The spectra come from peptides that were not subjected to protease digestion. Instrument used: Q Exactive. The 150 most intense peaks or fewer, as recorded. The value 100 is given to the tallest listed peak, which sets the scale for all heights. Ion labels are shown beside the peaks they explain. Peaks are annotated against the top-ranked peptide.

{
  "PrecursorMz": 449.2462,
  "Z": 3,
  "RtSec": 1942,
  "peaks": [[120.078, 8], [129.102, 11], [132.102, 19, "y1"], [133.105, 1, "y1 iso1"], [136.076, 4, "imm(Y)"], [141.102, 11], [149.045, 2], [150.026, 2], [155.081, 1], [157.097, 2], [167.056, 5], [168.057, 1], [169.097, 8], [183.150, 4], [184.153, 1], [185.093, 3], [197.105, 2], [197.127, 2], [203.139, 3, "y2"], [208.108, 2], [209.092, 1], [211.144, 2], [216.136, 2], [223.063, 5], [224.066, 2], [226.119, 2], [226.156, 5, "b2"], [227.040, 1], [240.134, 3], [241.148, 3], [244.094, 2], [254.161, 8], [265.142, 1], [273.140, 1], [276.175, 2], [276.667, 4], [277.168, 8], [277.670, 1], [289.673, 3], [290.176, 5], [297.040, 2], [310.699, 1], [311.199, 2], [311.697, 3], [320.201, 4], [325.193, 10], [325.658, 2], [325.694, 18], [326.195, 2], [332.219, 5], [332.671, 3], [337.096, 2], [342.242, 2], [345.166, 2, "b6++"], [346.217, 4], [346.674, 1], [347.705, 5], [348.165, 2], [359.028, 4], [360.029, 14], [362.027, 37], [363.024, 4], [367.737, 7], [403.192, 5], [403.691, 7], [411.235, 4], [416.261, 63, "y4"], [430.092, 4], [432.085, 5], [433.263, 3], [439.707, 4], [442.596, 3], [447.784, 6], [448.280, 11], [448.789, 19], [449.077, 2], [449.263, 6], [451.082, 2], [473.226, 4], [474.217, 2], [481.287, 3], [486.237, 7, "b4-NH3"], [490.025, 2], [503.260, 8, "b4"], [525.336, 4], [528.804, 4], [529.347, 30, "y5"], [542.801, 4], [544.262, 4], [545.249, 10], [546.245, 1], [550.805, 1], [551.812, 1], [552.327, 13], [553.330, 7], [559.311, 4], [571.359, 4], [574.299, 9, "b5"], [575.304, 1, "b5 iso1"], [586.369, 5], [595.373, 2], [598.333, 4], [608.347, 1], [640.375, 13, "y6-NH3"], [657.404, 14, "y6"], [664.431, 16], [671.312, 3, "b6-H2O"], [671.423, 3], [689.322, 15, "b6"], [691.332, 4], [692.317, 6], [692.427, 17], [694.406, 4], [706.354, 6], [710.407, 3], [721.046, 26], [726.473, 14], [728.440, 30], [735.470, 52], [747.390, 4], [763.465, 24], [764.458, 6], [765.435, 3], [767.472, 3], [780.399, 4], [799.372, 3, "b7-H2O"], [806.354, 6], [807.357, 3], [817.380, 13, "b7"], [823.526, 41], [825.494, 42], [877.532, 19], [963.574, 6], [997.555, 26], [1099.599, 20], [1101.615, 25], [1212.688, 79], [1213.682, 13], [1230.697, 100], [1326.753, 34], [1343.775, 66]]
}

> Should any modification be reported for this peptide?
No, none.

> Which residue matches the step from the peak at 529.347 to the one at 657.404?
The spacing comes out at 128.057. That corresponds to glutamine (Q), residue mass 128.059.

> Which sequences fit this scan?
{"KPYNADQLGRAL": "99%"}

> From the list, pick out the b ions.
b2, b4, b5, b6 and b7.

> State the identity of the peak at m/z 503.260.
For m/z 503.260, the assignment is b4: the first 4 residues (KPYN), charge 1+.

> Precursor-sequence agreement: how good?
Theoretical m/z 449.2456; mass error +1.3 ppm.

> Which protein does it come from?
Pyroglutamyl-peptidase 1 (PGPEP1, Q9NXJ5), residues 174 to 185.